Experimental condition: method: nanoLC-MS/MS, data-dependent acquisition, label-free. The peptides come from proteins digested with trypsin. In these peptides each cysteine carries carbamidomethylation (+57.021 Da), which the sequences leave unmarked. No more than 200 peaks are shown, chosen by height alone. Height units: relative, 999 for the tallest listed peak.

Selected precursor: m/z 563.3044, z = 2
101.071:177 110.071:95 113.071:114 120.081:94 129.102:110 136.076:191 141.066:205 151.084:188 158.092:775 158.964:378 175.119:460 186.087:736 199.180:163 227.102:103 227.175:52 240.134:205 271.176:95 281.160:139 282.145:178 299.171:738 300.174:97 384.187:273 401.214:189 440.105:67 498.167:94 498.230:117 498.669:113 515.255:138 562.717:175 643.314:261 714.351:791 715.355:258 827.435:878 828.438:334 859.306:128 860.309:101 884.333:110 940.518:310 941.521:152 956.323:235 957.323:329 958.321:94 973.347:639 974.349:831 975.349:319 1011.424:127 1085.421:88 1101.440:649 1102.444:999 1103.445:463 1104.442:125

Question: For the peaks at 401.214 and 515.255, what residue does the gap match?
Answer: Observed difference: 114.041. Matching residue: asparagine (N). Residue mass: 114.043.

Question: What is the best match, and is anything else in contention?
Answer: NALLAQNPER (prob. 99%)

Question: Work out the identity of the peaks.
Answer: imm. Q = 101.071, a2 = 158.092, y1 = 175.119, b2 = 186.087, internal LL-CO = 199.180, internal PE = 227.102, internal LL = 227.175, a3 = 271.176, b3-H2O = 281.160, b3-NH3 = 282.145, b3 = 299.171, b3 isotope = 300.174, y3-NH3 = 384.187, y3 = 401.214, y4-NH3 = 498.230, y4 = 515.255, y5 = 643.314, y6 = 714.351, y6 isotope = 715.355, y7 = 827.435, y7 isotope = 828.438, y8 = 940.518, y8 isotope = 941.521

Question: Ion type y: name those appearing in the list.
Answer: y1, y3, y4, y5, y6, y7 and y8.

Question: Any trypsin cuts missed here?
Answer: It has none.

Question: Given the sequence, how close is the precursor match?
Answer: We calculate m/z 563.3042, so the error is +0.4 ppm.